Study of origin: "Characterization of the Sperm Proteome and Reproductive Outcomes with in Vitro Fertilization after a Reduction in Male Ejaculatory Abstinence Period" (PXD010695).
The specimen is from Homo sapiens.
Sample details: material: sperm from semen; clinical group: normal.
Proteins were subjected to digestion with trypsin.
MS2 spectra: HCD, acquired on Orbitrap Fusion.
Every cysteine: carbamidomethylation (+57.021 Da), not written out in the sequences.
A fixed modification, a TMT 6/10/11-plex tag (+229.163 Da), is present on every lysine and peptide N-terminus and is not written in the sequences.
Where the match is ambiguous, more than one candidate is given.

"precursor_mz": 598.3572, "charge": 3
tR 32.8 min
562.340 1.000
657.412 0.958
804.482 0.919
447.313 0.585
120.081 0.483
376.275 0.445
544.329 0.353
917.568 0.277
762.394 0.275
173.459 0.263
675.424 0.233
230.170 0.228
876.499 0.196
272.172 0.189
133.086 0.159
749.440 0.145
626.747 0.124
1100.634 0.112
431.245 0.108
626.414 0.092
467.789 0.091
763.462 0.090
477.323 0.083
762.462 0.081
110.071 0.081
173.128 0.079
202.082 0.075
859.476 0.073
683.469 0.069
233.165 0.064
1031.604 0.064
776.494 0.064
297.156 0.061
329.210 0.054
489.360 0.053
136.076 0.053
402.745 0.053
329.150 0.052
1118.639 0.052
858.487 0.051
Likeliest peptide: NSILFLNSLDAK - 0.99
PTMs: only the fixed ones; Precursor error: -0.1 ppm; Intensity explained: 75%; Cleavages seen: 10 of 11; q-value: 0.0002; Measured neutral mass: 1792.050 Da; Residues whose order the peaks leave open: N1-S2
Ion assignments:
immonium F 120.081
NS internal 202.082
intact tag 230.170
y4-H2O 2+ 329.210
y1 376.275
b2 431.245
y2 447.313
b3 544.329
y3 562.340
b4 657.412
y4 675.424
y5 762.462
b5 804.482
y6-H2O 858.487
y6-NH3 859.476
y6 876.499
b6 917.568
b7 1031.604
b8-H2O 1100.634
b8 1118.639